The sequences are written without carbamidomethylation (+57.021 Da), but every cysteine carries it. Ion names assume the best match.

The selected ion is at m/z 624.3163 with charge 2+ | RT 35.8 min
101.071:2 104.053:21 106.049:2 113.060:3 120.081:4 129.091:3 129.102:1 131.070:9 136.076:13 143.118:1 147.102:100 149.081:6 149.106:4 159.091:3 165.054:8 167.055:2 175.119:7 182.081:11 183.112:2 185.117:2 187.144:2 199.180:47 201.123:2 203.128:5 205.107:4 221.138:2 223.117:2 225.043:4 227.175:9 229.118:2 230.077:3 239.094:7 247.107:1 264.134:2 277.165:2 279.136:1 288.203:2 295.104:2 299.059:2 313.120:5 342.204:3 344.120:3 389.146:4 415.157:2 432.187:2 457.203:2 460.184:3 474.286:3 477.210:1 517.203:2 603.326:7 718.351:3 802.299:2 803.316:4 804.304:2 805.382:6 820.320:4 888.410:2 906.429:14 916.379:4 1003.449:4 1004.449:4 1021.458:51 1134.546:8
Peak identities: {"imm. W": 159.091, "y1": 175.119, "a2": 199.180, "b2": 227.175, "y2": 288.203, "b3": 342.204, "y3": 474.286, "y4": 603.326, "y5": 718.351, "y6": 805.382, "y7": 906.429, "y8-H2O": 1003.449, "y8-H2O M+1": 1004.449, "y8": 1021.458, "y9": 1134.546}
Best candidate: IIDTSDEWIR
Certainty: 99%
Also possible: -
Modifications: none
Chemical formula: C55H86N14O19
Theoretical neutral mass: 1246.6194 Da
Precursor error: -1.1 ppm
Order not fixed by the main ion series: none

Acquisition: Protease used: trypsin. Data were collected with HCD fragmentation on Q Exactive HF.